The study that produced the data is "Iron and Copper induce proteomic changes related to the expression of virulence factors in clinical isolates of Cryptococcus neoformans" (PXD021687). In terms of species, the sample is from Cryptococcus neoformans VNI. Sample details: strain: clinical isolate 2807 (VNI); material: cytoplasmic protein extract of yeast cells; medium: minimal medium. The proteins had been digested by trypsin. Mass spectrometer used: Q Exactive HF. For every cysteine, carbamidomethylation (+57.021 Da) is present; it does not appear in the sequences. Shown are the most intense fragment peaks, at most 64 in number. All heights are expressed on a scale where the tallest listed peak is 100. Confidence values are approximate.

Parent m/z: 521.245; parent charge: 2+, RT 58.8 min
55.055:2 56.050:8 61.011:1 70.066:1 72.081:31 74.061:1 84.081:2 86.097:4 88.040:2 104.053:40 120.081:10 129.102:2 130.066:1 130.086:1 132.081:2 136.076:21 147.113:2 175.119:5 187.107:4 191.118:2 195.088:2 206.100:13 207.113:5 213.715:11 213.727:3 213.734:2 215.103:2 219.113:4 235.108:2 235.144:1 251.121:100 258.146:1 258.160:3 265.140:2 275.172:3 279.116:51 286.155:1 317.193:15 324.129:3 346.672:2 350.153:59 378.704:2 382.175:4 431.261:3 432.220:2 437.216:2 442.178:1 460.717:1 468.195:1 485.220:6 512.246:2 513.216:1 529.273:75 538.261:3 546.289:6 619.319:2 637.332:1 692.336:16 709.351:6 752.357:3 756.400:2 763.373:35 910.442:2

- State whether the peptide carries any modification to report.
  No, nothing to report.

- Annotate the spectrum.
  y1 175.119, y3 317.193, y4 432.220, y5 529.273, y5^2+ 265.140, y6 692.336, y6^2+ 346.672, y7 763.373, y8 910.442, b2 279.116, b3 350.153, b4 513.216, a2 251.121, a4 485.220, int(FA-28) 191.118, int(AY-28) 207.113, int(FA) 219.113, int(AY) 235.108, int(FAY) 382.175, P immonium 70.066, D immonium 88.040, M immonium 104.053, F immonium 120.081, Y immonium 136.076

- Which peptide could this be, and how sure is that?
  MFAYPDAAR (prob. 99%)